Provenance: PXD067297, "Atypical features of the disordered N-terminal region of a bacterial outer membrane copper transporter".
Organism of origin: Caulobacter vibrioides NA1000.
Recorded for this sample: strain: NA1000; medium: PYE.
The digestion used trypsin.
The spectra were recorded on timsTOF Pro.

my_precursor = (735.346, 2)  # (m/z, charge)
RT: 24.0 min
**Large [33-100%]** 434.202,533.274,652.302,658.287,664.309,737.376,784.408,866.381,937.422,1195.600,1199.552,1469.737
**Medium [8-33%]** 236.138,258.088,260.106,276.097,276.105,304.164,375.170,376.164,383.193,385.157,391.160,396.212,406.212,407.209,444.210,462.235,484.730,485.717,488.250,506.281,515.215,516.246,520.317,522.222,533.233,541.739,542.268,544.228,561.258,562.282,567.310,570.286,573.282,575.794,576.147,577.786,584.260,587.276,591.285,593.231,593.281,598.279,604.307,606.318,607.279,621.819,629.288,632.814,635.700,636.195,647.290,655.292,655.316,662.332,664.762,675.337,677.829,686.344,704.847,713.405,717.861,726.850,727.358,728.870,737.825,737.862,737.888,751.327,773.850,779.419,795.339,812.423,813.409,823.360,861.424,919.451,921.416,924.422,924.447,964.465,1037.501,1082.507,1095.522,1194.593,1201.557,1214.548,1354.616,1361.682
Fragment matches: y_2+ +C(cam)P 276.11 | y_3+ +V 375.17 | y_6+ +PGE 658.29 | y_7+ +H 795.34 | y_8+ +A 866.38 | y_9+ +A 937.42 | y_11+ +YV 1199.55 | y_12++ +Q 664.31 | b_4+ 434.20 | b_5+ +V 533.27 | b_6+ +A 604.31 | b_7+ +A 675.34 | b_11+ 1095.52 | b_12+ +V 1194.59 | b_13+ +C(cam) 1354.62 | b_5-NH3+ 516.25 | b_6-NH3+ 587.28 | int. PGEV 383.19 | int. AQYV 462.24
Ranking:
#1 AAQYVAAHPGEVC(cam)P (confident, 99%)
Modified residues: carbamidomethylation on C13; Elemental formula: C64H96N18O20S; Calculated monoisotopic mass: 1468.6769 Da; Matched intensity: 30%; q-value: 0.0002; Specificity: one end was not made by the enzyme; Stretches of unproven order: P9-E11